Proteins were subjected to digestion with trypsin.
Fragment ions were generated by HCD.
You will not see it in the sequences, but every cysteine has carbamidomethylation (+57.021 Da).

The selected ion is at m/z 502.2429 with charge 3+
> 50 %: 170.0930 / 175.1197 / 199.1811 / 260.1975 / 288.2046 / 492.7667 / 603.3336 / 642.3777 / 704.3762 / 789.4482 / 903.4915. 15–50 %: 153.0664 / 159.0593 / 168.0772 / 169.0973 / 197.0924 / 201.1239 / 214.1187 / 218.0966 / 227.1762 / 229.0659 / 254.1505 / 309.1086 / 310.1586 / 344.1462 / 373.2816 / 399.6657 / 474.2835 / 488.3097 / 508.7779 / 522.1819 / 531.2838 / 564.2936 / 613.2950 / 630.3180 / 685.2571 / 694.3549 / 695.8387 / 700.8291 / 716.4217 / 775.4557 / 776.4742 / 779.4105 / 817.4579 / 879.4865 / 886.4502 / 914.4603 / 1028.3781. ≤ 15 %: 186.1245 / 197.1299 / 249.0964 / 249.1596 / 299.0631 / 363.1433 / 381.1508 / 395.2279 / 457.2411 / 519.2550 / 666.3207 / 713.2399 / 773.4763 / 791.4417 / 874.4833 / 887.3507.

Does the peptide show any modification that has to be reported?
The answer is no.

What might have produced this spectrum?
#1 NMNEHYIDDILK - almost certain, 99%

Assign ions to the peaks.
260.20 = y2, 373.28 = y3, 488.31 = y4, 603.33 = y5, 716.42 = y6, 879.49 = y7, 508.78 = y8++, 630.32 = y10++, 695.84 = y11++, 564.29 = y9-H2O++, 229.07 = b2-NH3, 218.10 = a2, 344.15 = int IDD, 363.14 = int NEH-H2O, 381.15 = int NEH